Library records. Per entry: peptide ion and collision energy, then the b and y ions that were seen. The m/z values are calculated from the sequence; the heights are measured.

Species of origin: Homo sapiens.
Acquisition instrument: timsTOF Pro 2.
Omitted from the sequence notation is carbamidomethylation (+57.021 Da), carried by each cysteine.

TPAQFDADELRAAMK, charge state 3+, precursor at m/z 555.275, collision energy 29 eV
(199.108, 38) b2
(270.145, 63) b3
(278.153, 34) y2
(345.210, 46) y6^2+
(398.203, 68) b4
(409.731, 73) y7^2+
(420.228, 56) y4
(467.245, 43) y8^2+
(502.763, 37) y9^2+
(545.272, 18) b5
(560.277, 100) y10^2+
(576.329, 29) y5
(633.811, 36) y11^2+
(658.318, 54) b12^2+
(660.299, 6) b6
(689.413, 52) y6
(693.836, 12) b13^2+
(697.840, 81) y12^2+
(733.359, 71) y13^2+
(759.356, 31) b14^2+
(781.885, 49) y14^2+
(818.455, 47) y7
(846.363, 8) b8
(933.482, 7) y8
(1004.519, 54) y9
(1119.546, 19) y10
(1266.615, 48) y11
(1465.710, 21) y13

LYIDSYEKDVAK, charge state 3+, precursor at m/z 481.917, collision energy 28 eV
(317.218, 79) y3
(432.245, 70) y4
(470.243, 18) y8^2+
(527.756, 49) y9^2+
(560.340, 98) y5
(584.298, 79) y10^2+
(689.383, 19) y6
(939.478, 18) y8
(1054.505, 100) y9

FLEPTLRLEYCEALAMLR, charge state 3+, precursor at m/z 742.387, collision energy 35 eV
(261.160, 59) b2
(390.202, 32) b3
(419.243, 55) y3
(490.281, 70) y4
(603.365, 66) y5
(674.402, 65) y6
(762.887, 100) y12^2+
(776.379, 32) b12^2+
(803.444, 61) y7
(869.953, 37) y14^2+
(918.479, 68) y15^2+
(963.475, 80) y8
(969.479, 18) b16^2+
(983.000, 70) y16^2+
(1039.542, 99) y17^2+
(1099.615, 54) b9
(1126.538, 14) y9
(1255.581, 44) y10
(1368.665, 34) y11

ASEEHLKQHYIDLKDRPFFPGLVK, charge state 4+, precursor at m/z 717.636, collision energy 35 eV
(246.181, 45) y2
(416.287, 30) y4
(513.340, 34) y5
(530.762, 25) b9^2+
(554.221, 12) b5
(588.332, 81) y10^2+
(612.294, 10) b10^2+
(660.408, 22) y6
(667.305, 52) b6
(668.836, 64) b11^2+
(708.922, 37) y12^2+
(726.349, 33) b12^2+
(766.435, 100) y13^2+
(795.400, 47) b7
(822.977, 87) y14^2+
(904.509, 47) y15^2+
(904.529, 12) y8
(973.038, 44) y16^2+
(1060.517, 13) b9
(1175.657, 41) y10
(1178.098, 14) b19^2+
(1255.135, 44) b21^2+
(1303.752, 25) y11
(1311.677, 85) b22^2+
(1451.691, 38) b12
(1564.775, 11) b13

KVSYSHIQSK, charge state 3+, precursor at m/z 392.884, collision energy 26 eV
(234.145, 34) y2
(306.677, 27) y5^2+
(350.193, 42) y6^2+
(362.203, 10) y3
(431.725, 45) y7^2+
(475.287, 80) y4
(515.769, 25) b9^2+
(524.775, 100) y9^2+
(565.298, 9) b5
(612.346, 35) y5
(699.378, 31) y6
(702.357, 20) b6
(862.442, 10) y7
(949.474, 38) y8

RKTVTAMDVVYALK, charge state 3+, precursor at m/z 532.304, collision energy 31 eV
(260.197, 14) y2
(285.203, 10) b2
(293.687, 26) b5^2+
(329.206, 10) b6^2+
(331.234, 44) y3
(386.251, 36) b3
(452.239, 29) b8^2+
(469.754, 35) y8^2+
(485.319, 56) b4
(494.297, 85) y4
(501.774, 44) b9^2+
(551.308, 5) b10^2+
(586.367, 27) b5
(593.366, 100) y5
(657.404, 54) b6
(692.434, 22) y6
(788.445, 20) b7
(807.461, 79) y7
(903.472, 48) b8
(938.502, 21) y8
(1002.540, 10) b9
(1009.539, 21) y9
(1101.609, 22) b10
(1209.655, 11) y11

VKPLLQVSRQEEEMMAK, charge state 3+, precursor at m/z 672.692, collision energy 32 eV
(228.171, 36) b2
(349.190, 57) y3
(576.263, 35) y9^2+
(733.342, 20) y12^2+
(738.316, 18) y6
(789.884, 10) y13^2+
(846.426, 10) y14^2+
(867.359, 44) y7
(894.953, 100) y15^2+
(1238.550, 31) y10

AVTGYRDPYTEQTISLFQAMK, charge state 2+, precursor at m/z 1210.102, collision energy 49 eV
(648.346, 100) b6
(763.373, 52) b7
(1038.565, 71) y9
(1253.580, 15) b11
(1381.638, 14) b12
(1682.802, 93) b15

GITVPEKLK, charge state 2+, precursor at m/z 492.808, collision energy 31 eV
(272.160, 26) b3
(388.292, 88) y3
(468.282, 64) b5
(517.334, 31) y4
(614.387, 100) y5
(713.456, 46) y6
(814.503, 58) y7

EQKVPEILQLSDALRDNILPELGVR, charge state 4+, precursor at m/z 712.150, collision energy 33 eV
(331.209, 98) y3
(335.698, 46) y6^2+
(386.203, 46) b3
(392.240, 77) y7^2+
(412.729, 47) b7^2+
(444.293, 66) y4
(485.272, 64) b4
(533.301, 52) b9^2+
(563.317, 22) y10^2+
(573.336, 38) y5
(582.325, 39) b5
(641.367, 53) y11^2+
(670.388, 98) y6
(711.367, 79) b6
(733.428, 43) y13^2+
(783.472, 55) y7
(790.941, 100) y14^2+
(824.451, 22) b7
(834.457, 74) y15^2+
(890.999, 50) y16^2+
(937.535, 47) b8
(955.029, 39) y17^2+
(975.518, 53) b17^2+
(1010.599, 51) y9
(1011.571, 21) y18^2+
(1032.060, 30) b18^2+
(1065.594, 17) b9
(1068.113, 28) y19^2+
(1088.602, 22) b19^2+
(1281.727, 39) y11

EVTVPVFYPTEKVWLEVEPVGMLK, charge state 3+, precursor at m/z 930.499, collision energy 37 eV
(330.166, 29) b3
(429.234, 58) b4
(644.380, 18) y6
(650.852, 59) y11^2+
(695.866, 92) b12^2+
(773.423, 56) y7
(894.982, 81) b15^2+
(928.005, 13) y16^2+
(1001.534, 38) y9
(1009.537, 100) y17^2+
(1083.071, 78) y18^2+
(1114.618, 58) y10
(1133.588, 80) b10
(1181.132, 56) y20^2+
(1281.190, 32) y22^2+

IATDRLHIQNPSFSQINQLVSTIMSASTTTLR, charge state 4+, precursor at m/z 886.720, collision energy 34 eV
(389.251, 50) y3
(490.298, 28) y4
(581.820, 100) b10^2+
(591.346, 62) y5
(634.829, 17) y12^2+
(673.862, 40) b12^2+
(678.378, 49) y6
(749.415, 62) y7
(807.447, 80) b7
(836.447, 62) y8
(854.942, 59) b15^2+
(920.531, 15) b8
(967.488, 41) y9
(968.505, 70) b17^2+
(1032.535, 54) b18^2+
(1080.572, 13) y10
(1089.077, 51) b19^2+
(1138.611, 15) b20^2+
(1268.651, 49) y12
(1289.193, 38) b23^2+